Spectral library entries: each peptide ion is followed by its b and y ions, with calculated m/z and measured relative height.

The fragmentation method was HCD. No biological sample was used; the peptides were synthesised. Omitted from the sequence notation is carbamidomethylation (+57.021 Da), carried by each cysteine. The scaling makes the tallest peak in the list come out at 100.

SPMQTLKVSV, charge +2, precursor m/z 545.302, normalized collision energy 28
118.086 29 y1
185.092 47 b2
205.118 100 y2
304.187 11 y3
316.133 11 b3
393.713 6 b7(2+)
432.282 29 y4
443.247 26 b8(2+)
444.191 28 b4
453.260 14 y8(2+)
486.763 37 b9(2+)
501.786 93 y9(2+)
646.413 72 y6
658.323 30 b6
774.472 54 y7
786.418 36 b7
885.486 75 b8
905.512 53 y8
972.518 24 b9

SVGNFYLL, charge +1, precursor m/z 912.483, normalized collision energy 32
187.108 50 b2
244.129 14 b3
245.186 26 y2
358.172 50 b4
408.249 5 y3
505.241 100 b5
668.304 31 b6
781.388 11 b7

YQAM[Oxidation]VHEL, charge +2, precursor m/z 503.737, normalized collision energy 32
132.102 5 y1
261.145 3 y2
292.129 50 b2
322.657 2 y5(2+)
363.166 7 b3
373.668 4 b6(2+)
398.203 66 y3
422.205 2 y7(2+)
438.189 2 b7(2+)
497.272 21 y4
510.202 3 b4
609.270 1 b5
644.307 15 y5
715.344 100 y6
746.329 2 b6
843.403 13 y7

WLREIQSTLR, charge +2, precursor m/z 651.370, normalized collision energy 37
175.119 100 y1
288.203 12 y2
300.171 7 b2
456.272 10 b3
476.283 13 y4
558.330 14 y9(2+)
585.314 9 b4
604.341 18 y5
698.398 12 b5
717.425 24 y6
826.457 15 b6
846.468 46 y7
913.489 11 b7
1014.537 18 b8
1127.621 11 b9

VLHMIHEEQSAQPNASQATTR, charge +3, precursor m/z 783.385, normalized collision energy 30
213.160 2 b2
350.219 7 b3
377.214 1 y3
448.251 6 y4
473.241 28 y9(2+)
481.259 2 b4
495.247 5 b8(2+)
559.277 13 b9(2+)
576.310 5 y5
602.793 15 b10(2+)
638.311 11 b11(2+)
663.342 13 y6
702.340 9 b12(2+)
731.402 5 b6
734.379 12 y7
848.422 12 y8
860.445 5 b7
945.475 100 y9
989.487 7 b8
1073.533 10 y10
1117.546 5 b9
1144.571 2 y11
1204.578 2 b10
1231.603 3 y12
1275.615 6 b11
1403.674 8 b12

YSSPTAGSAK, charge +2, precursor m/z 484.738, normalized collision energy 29
147.113 27 y1
251.103 28 b2
316.174 44 y7(2+)
359.690 20 y8(2+)
362.203 15 y4
433.241 20 y5
534.288 27 y6
631.341 97 y7
718.373 100 y8
805.405 81 y9

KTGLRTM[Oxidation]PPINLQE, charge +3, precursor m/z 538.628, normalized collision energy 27
148.060 17 y1
276.119 8 y2
389.203 1 y3
402.723 4 b7(2+)
451.250 3 b8(2+)
499.776 5 b9(2+)
556.318 26 b10(2+)
613.340 100 b11(2+)
669.882 41 b12(2+)
733.911 14 b13(2+)
804.440 3 b7

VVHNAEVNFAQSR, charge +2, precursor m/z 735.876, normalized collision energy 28
175.119 3 y1
199.144 2 b2
262.151 4 y2
336.203 31 b3
390.210 3 y3
450.246 7 b4
461.247 5 y4
521.283 8 b5
608.315 4 y5
636.808 100 y11(2+)
650.326 7 b6
686.342 10 y12(2+)
722.358 14 y6
749.394 3 b7
821.426 15 y7
863.437 2 b8
950.469 20 y8
1010.505 2 b9
1021.506 32 y9
1135.549 47 y10
1272.608 7 y11

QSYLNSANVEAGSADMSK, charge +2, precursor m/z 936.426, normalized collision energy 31
147.113 28 y1
216.098 47 b2
234.145 41 y2
365.185 42 y3
379.161 71 b3
480.212 37 y4
492.245 10 b4
551.249 25 y5
638.281 38 y6
695.303 74 y7
766.340 96 y8
895.383 100 y9
977.469 8 b9
994.451 45 y10
1108.494 70 y11
1179.531 53 y12
1266.563 57 y13
1380.606 70 y14
1493.690 31 y15
1656.753 11 y16

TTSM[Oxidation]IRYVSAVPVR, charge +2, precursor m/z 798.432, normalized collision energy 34
175.119 100 y1
203.103 11 b2
274.187 4 y2
290.135 4 b3
371.240 49 y3
437.170 4 b4
470.309 11 y4
523.809 8 y9(2+)
528.263 3 b9(2+)
541.346 14 y5
580.351 19 y10(2+)
628.378 37 y6
653.869 4 y11(2+)
727.446 29 y7
890.509 55 y8
1126.556 9 b10
1225.625 23 b11
1393.762 3 y12
1421.746 5 b13

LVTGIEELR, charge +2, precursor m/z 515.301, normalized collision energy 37
175.119 11 y1
213.160 17 b2
288.203 19 y2
371.229 2 b4
417.246 10 y3
546.288 22 y4
659.372 8 y5
716.394 29 y6
817.441 100 y7
916.510 8 y8